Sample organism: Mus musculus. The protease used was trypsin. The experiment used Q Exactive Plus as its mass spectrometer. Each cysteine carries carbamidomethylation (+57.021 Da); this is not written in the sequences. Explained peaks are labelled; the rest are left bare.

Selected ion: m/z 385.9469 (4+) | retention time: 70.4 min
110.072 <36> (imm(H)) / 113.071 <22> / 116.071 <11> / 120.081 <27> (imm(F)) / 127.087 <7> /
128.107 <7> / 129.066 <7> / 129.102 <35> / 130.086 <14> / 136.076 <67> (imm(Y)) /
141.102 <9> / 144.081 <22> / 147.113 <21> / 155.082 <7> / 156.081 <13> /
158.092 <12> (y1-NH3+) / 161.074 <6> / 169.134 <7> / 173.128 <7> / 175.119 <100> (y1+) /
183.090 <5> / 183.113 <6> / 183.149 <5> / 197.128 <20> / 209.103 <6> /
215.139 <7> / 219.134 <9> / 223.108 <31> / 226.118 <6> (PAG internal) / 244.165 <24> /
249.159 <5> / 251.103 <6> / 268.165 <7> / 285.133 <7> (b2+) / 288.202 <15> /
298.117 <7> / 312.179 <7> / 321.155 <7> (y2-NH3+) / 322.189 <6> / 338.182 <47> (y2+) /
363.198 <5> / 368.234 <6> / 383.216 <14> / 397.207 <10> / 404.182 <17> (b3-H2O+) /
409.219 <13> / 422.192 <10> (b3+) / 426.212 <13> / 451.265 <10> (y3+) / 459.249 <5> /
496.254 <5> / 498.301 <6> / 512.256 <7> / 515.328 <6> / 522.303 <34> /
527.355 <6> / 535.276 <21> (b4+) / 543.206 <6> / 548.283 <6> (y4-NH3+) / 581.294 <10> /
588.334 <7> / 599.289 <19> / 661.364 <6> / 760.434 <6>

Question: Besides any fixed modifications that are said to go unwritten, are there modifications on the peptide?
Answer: No.

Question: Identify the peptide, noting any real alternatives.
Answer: HFHIPAGESNIYR
Reliability: 99%
Next best: -

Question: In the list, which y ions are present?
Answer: y1, y2 and y3.

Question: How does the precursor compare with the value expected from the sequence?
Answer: From the calculated m/z, 385.9468, an error of +0.2 ppm follows.

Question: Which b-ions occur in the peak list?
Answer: b2, b3 and b4.